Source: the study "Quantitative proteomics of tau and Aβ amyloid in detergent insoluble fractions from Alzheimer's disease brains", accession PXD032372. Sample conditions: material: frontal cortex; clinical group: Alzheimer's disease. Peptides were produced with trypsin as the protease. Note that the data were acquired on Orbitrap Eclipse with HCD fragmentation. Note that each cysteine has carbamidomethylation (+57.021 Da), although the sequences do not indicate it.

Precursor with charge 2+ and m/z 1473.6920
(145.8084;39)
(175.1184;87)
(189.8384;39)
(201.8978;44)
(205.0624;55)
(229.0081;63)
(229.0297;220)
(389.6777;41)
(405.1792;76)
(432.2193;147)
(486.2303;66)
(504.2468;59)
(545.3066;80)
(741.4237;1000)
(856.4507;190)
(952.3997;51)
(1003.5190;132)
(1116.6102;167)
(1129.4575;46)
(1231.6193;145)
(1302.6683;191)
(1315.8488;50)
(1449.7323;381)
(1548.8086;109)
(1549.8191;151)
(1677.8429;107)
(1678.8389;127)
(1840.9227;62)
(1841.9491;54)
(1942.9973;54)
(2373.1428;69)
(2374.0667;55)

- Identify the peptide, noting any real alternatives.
  TVGM(+15.99)VAGDEETYEVFADLFDPVIQER (prob. 99%)

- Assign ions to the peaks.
  y1 at 175.1184, internal GM(+15.99) at 205.0624, b4 at 405.1792, y3 at 432.2193, b5 at 504.2468, y4 at 545.3066, y6 at 741.4237, y7 at 856.4507, y8 at 1003.5190, y9 at 1116.6102, y10 at 1231.6193, y11 at 1302.6683, y12 at 1449.7323, y13 at 1548.8086, y13+i at 1549.8191, y14 at 1677.8429, y14+i at 1678.8389, y15 at 1840.9227